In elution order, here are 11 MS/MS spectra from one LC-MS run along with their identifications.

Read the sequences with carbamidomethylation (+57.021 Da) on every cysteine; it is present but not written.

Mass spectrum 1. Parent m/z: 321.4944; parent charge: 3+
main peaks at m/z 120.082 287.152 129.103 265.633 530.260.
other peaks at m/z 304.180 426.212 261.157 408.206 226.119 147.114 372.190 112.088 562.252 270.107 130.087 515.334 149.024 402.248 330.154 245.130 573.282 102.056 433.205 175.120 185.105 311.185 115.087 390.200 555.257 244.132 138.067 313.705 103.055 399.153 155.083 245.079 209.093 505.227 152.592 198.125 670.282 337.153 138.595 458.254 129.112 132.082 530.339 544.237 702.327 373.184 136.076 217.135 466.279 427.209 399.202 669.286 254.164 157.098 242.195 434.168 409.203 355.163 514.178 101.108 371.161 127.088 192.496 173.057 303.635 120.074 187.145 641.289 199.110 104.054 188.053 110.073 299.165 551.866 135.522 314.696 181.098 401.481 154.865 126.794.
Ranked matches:
#1 FRPGDENK (prob. 99%)
Formula: C41H63N13O14
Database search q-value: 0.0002
Order taken from the database: none
Interpreted peaks: 147.114: y1 | 261.157: y2 | 390.200: y3 | 505.227: y4 | 562.252: y5 | 330.154: y6^2 | 408.206: y7^2 | 304.180: b2 | 152.592: b2^2 | 458.254: b4 | 573.282: b5 | 702.327: b6 | 129.103: y1-H2O | 130.087: y1-NH3 | 244.132: y2-NH3 | 372.190: y3-H2O | 544.237: y5-H2O | 641.289: y6-H2O | 399.202: y7-H2O^2 | 287.152: b2-NH3 | 127.088: PG-CO internal | 155.083: PG internal | 173.057: GD internal | 245.079: DE internal | 254.164: RP internal | 270.107: PGD internal | 311.185: RPG internal | 399.153: PGDE internal | 426.212: RPGD internal | 101.108: immonium K | 102.056: immonium E | 112.088: immonium R-NH3 | 120.082: immonium F

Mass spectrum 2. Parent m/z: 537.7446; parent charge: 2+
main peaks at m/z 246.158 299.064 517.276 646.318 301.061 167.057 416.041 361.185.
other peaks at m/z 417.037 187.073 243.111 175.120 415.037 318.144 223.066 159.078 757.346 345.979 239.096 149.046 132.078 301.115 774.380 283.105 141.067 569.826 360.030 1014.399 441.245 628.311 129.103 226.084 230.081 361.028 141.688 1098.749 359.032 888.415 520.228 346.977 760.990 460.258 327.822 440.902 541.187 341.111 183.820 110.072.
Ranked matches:
#1 ADNQEGVDAR (prob. 99%)
Formula: C41H67N15O19
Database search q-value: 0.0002
Order taken from the database: A1-D2
Interpreted peaks: 175.120: y1 | 246.158: y2 | 361.185: y3 | 460.258: y4 | 517.276: y5 | 646.318: y6 | 774.380: y7 | 888.415: y8 | 187.073: b2 | 301.115: b3 | 628.311: y6-H2O | 757.346: y7-NH3 | 283.105: b3-H2O | 541.187: b5-NH3 | 159.078: a2 | 230.081: DN internal | 243.111: NQ internal

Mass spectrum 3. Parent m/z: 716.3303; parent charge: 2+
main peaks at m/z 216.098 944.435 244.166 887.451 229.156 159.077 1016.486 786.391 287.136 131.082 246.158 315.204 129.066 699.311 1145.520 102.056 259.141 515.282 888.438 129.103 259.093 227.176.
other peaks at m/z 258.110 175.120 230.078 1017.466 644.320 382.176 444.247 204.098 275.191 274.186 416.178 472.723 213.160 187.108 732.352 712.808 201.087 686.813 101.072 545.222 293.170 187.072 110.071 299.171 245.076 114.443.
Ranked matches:
#1 SAGAEETAAEAEAPK (prob. 90%)
Formula: C58H94N16O26
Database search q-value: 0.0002
Order taken from the database: S1-A2, P14-K15
Interpreted peaks: 244.166: y2 | 315.204: y3 | 444.247: y4 | 515.282: y5 | 644.320: y6 | 786.391: y8 | 887.451: y9 | 1016.486: y10 | 1145.520: y11 | 159.077: b2 | 216.098: b3 | 287.136: b4 | 416.178: b5 | 545.222: b6 | 129.103: y1-H2O | 131.082: a2 | 259.141: a4 | 101.072: AG-CO internal | 129.066: AG internal | 201.087: AE internal | 258.110: GAE internal | 259.093: EE internal | 102.056: immonium E

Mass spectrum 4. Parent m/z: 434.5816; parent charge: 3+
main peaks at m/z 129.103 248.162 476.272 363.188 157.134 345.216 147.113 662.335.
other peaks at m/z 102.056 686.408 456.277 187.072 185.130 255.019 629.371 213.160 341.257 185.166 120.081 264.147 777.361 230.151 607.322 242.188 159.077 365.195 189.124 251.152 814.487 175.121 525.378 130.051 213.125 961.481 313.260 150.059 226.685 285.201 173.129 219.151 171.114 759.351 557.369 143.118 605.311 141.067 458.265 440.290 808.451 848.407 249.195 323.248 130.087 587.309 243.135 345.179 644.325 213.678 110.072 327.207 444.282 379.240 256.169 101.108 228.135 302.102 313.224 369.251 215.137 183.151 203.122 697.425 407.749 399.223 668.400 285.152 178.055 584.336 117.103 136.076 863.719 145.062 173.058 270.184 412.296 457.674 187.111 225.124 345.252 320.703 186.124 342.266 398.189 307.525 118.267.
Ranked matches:
#1 LKVLADGELDTK (prob. 99%)
Formula: C57H100N14O20
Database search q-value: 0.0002
Order taken from the database: L1-K2
Interpreted peaks: 147.113: y1 | 248.162: y2 | 363.188: y3 | 476.272: y4 | 605.311: y5 | 662.335: y6 | 777.361: y7 | 848.407: y8 | 961.481: y9 | 242.188: b2 | 341.257: b3 | 525.378: b5 | 320.703: b6^2 | 697.425: b7 | 129.103: y1-H2O | 130.087: y1-NH3 | 230.151: y2-H2O | 345.179: y3-H2O | 458.265: y4-H2O | 587.309: y5-H2O | 644.325: y6-H2O | 759.351: y7-H2O | 323.248: b3-H2O | 808.451: b8-H2O | 313.260: a3 | 399.223: VLAD internal | 101.108: immonium K | 102.056: immonium E

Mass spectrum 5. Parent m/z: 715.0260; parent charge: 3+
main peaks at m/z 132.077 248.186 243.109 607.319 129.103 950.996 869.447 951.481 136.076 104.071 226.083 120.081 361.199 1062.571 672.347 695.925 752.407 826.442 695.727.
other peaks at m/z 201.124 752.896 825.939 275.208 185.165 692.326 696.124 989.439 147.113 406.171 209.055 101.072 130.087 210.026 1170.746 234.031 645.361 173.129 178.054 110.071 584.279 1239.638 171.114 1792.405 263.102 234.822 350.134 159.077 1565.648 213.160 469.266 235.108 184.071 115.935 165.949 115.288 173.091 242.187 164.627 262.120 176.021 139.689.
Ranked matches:
#1 NQYSFDVNIDSNKTEIKK (prob. 90%)
Formula: C93H147N25O33
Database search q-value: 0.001
Order taken from the database: N1-Q2, D6-V7, N8-I9, D10-I16
Interpreted peaks: 147.113: y1 | 275.208: y2 | 1062.571: y9 | 645.361: y11^2 | 752.407: y13^2 | 825.939: y14^2 | 869.447: y15^2 | 950.996: y16^2 | 243.109: b2 | 406.171: b3 | 129.103: y1-H2O | 130.087: y1-NH3 | 226.083: b2-NH3 | 350.134: SFD internal | 101.072: immonium Q | 120.081: immonium F | 136.076: immonium Y | 826.442: y14^2+i

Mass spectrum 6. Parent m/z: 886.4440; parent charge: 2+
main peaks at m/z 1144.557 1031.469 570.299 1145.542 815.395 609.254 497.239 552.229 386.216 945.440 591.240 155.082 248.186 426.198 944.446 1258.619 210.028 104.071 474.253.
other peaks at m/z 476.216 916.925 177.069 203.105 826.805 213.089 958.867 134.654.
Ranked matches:
#1 ASEGGLILSEGTSPSPGGR (prob. 90%)
Formula: C73H122N22O29
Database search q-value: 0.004
Order taken from the database: A1-I7, G11-S13, P14-S15, P16-R19
Interpreted peaks: 386.216: y4 | 570.299: y6 | 815.395: y9 | 944.446: y10 | 1031.469: y11 | 1144.557: y12 | 497.239: b6-H2O | 155.082: PG internal

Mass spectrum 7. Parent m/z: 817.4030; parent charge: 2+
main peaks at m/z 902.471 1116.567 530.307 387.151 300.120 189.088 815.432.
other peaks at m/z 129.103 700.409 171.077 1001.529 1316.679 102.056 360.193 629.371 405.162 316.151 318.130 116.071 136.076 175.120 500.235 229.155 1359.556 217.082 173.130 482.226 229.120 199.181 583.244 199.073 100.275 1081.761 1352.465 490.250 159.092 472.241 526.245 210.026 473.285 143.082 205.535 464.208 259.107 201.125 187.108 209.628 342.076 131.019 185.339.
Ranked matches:
#1 STESIDVSDAVGANIR (prob. 99%)
Formula: C66H112N20O28
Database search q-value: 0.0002
Order taken from the database: S1-T2, A13-I15
Interpreted peaks: 175.120: y1 | 473.285: y4 | 530.307: y5 | 629.371: y6 | 700.409: y7 | 815.432: y8 | 902.471: y9 | 1001.529: y10 | 1116.567: y11 | 1316.679: y13 | 189.088: b2 | 318.130: b3 | 405.162: b4 | 171.077: b2-H2O | 300.120: b3-H2O | 387.151: b4-H2O | 500.235: b5-H2O | 173.130: SI-CO internal | 187.108: VS internal | 199.073: ES-H2O internal | 201.125: SI internal | 217.082: ES internal | 229.120: ID internal | 316.151: SID internal | 102.056: immonium E

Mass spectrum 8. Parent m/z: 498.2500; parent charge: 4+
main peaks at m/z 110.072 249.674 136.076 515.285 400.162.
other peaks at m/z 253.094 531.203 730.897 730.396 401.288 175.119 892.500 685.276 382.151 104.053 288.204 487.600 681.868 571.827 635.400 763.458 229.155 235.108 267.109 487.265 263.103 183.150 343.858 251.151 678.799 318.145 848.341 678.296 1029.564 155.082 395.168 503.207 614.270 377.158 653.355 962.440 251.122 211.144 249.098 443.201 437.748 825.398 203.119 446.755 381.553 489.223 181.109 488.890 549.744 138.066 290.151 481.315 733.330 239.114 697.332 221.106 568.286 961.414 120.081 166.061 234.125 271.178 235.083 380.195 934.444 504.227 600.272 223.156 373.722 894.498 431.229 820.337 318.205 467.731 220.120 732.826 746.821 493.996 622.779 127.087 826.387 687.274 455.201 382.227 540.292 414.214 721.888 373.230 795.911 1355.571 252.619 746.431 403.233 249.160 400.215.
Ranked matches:
#1 HDFMPGYLHEQHPLLR (prob. 99%)
Formula: C91H132N26O23S
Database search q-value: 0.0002
Order taken from the database: H1-D2
Interpreted peaks: 175.119: y1 | 288.204: y2 | 401.288: y3 | 249.674: y4^2 | 635.400: y5 | 318.205: y5^2 | 763.458: y6 | 892.500: y7 | 446.755: y7^2 | 1029.564: y8 | 515.285: y8^2 | 343.858: y8^3 | 571.827: y9^2 | 381.553: y9^3 | 653.355: y10^2 | 681.868: y11^2 | 730.396: y12^2 | 487.265: y12^3 | 795.911: y13^2 | 253.094: b2 | 400.162: b3 | 531.203: b4 | 685.276: b6 | 848.341: b7 | 549.744: b9^2 | 614.270: b10^2 | 678.296: b11^2 | 746.821: b12^2 | 271.178: y2-NH3 | 481.315: y4-NH3 | 746.431: y6-NH3 | 373.722: y6-NH3^2 | 437.748: y7-H2O^2 | 721.888: y12-NH3^2 | 235.083: b2-H2O | 382.151: b3-H2O | 503.207: a4 | 493.996: precursor-NH3^4 | 127.087: PG-CO internal | 155.082: PG internal | 183.150: PL-CO internal | 211.144: PL internal | 223.156: LH-CO internal | 235.108: DF-CO internal | 239.114: HE-CO internal | 249.098: HE-H2O internal | 251.151: LH internal | 263.103: DF internal | 267.109: HE internal | 318.145: PGY internal | 377.158: HEQ-H2O internal | 380.195: LHE internal | 395.168: HEQ internal | 414.214: YLH internal | 431.229: PGYL internal | 568.286: PGYLH internal | 697.332: PGYLHE internal | 104.053: immonium M | 110.072: immonium H | 120.081: immonium F | 136.076: immonium Y | 487.600: y12^3+i | 678.799: b11^2+i | 730.897: y12^2+i

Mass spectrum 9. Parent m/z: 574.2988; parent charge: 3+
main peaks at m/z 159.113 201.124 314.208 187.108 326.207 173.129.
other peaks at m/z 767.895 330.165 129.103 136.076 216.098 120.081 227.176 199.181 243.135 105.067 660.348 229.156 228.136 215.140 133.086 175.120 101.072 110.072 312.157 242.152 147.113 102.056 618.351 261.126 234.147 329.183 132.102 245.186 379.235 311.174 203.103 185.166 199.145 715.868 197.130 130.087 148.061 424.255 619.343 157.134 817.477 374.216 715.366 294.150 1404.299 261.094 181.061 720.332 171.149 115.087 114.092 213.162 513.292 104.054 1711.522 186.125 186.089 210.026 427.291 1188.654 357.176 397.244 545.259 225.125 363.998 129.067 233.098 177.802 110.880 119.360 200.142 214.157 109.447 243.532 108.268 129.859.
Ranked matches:
#1 SVSQMEELAKGDVLSK (prob. 90%)
Formula: C72H125N19O27S
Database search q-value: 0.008
Order taken from the database: S1-V2, S3-Q4, E6-L8, A9-K10, G11-L14
Interpreted peaks: 147.113: y1 | 234.147: y2 | 618.351: y6 | 817.477: y8 | 1188.654: y11 | 660.348: y12^2 | 767.895: y14^2 | 187.108: b2 | 129.103: y1-H2O | 130.087: y1-NH3 | 215.140: y4-NH3^2 | 715.366: y13-H2O^2 | 715.868: y13-NH3^2 | 159.113: a2 | 101.072: immonium Q | 102.056: immonium E | 104.054: immonium M

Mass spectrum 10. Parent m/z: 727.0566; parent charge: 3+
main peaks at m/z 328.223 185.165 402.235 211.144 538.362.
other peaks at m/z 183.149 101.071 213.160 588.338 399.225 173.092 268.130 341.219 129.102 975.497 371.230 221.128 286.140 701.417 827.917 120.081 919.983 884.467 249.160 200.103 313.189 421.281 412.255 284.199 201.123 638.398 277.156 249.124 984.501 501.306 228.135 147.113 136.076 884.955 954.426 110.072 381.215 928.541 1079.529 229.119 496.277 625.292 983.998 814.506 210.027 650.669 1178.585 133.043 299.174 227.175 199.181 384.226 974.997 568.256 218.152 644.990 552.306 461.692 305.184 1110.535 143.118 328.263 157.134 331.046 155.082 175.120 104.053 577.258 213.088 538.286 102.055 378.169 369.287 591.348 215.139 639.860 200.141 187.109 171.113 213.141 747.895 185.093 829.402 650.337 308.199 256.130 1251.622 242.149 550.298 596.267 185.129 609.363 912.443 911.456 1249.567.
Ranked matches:
#1 LVQALCSEHNVNLISVPSAK (prob. 99%)
Formula: C94H159N27O30S
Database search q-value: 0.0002
Order taken from the database: L1-V2, S7-E8, H9-V11
Interpreted peaks: 147.113: y1 | 218.152: y2 | 305.184: y3 | 402.235: y4 | 501.306: y5 | 588.338: y6 | 701.417: y7 | 814.506: y8 | 928.541: y9 | 639.860: y12^2 | 747.895: y14^2 | 827.917: y15^2 | 884.467: y16^2 | 919.983: y17^2 | 983.998: y18^2 | 213.160: b2 | 341.219: b3 | 412.255: b4 | 1251.622: b11 | 129.102: y1-H2O | 200.141: y2-H2O | 201.123: y2-NH3 | 384.226: y4-H2O | 242.149: y5-H2O^2 | 911.456: y17-NH3^2 | 974.997: y18-H2O^2 | 975.497: y18-NH3^2 | 568.256: b10-NH3^2 | 185.165: a2 | 256.130: PSA internal | 299.174: VQA internal | 313.189: QAL internal | 101.071: immonium Q | 102.055: immonium E | 110.072: immonium H | 133.043: immonium C(cam) | 984.501: y18^2+i

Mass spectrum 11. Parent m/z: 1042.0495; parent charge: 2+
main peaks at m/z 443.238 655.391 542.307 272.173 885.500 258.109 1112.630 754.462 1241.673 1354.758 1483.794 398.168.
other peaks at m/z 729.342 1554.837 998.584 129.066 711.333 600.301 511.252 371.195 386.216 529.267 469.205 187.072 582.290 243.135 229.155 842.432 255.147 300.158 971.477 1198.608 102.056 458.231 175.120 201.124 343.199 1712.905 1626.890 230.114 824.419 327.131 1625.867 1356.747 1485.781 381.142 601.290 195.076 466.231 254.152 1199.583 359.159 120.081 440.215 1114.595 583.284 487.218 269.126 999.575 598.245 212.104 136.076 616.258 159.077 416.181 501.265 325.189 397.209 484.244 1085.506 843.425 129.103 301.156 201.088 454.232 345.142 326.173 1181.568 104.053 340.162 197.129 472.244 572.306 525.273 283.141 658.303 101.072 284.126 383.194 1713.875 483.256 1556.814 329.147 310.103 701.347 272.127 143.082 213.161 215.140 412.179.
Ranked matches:
#1 AGELSAAELENLMVIVGNPR (prob. 99%)
Formula: C89H151N25O30S
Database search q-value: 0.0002
Order taken from the database: A1-G2
Interpreted peaks: 175.120: y1 | 272.173: y2 | 386.216: y3 | 443.238: y4 | 542.307: y5 | 655.391: y6 | 754.462: y7 | 885.500: y8 | 998.584: y9 | 1112.630: y10 | 1241.673: y11 | 1354.758: y12 | 1483.794: y13 | 1554.837: y14 | 1625.867: y15 | 1712.905: y16 | 129.066: b2 | 258.109: b3 | 371.195: b4 | 458.231: b5 | 529.267: b6 | 600.301: b7 | 729.342: b8 | 842.432: b9 | 971.477: b10 | 1085.506: b11 | 1198.608: b12 | 255.147: y2-NH3 | 440.215: b5-H2O | 511.252: b6-H2O | 582.290: b7-H2O | 711.333: b8-H2O | 824.419: b9-H2O | 1181.568: b12-NH3 | 101.072: a2 | 230.114: a3 | 343.199: a4 | 501.265: a6 | 572.306: a7 | 701.347: a8 | 143.082: AA internal | 159.077: SA internal | 187.072: GE internal | 201.088: AE internal | 201.124: LS internal | 212.104: NP internal | 213.161: VI internal | 215.140: EL-CO internal | 243.135: EL internal | 269.126: GNP internal | 272.127: AAE internal | 300.158: GEL internal | 359.159: SAAE internal | 102.056: immonium E | 104.053: immonium M

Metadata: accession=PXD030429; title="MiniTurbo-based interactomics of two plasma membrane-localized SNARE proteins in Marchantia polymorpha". The sample was obtained from Marchantia polymorpha. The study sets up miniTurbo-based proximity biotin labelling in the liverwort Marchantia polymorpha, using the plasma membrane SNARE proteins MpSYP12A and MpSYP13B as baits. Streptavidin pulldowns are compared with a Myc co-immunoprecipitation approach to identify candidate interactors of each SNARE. The proteins had been digested by trypsin. Peptides were fragmented with HCD and the spectra were recorded on Q Exactive.